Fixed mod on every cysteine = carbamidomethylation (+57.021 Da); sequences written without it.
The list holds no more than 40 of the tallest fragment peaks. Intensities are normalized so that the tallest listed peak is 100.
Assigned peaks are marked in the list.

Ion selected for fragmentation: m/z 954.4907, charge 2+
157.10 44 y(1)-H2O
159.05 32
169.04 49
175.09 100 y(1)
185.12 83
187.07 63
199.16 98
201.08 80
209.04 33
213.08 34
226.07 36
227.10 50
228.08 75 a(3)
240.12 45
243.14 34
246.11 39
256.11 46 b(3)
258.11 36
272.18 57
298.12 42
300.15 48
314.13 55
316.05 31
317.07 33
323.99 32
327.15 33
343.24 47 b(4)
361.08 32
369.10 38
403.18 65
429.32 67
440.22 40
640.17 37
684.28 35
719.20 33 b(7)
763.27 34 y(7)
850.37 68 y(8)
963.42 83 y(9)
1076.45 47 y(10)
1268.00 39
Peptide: AAISSCELLLSETSGTLR - 90%
Modifications: only the fixed ones
Intensity explained: 29%
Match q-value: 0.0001
Residues whose order the peaks leave open: A1-I3, S5-E7, E12-L17

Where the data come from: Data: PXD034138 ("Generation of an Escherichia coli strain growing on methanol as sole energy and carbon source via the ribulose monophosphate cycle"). Material from Escherichia coli was analysed. Experimental condition: material: cells. The proteins were cleaved with trypsin. Acquisition instrument: Orbitrap Fusion Lumos. MS2 resolution: low (0.5 m/z tolerance).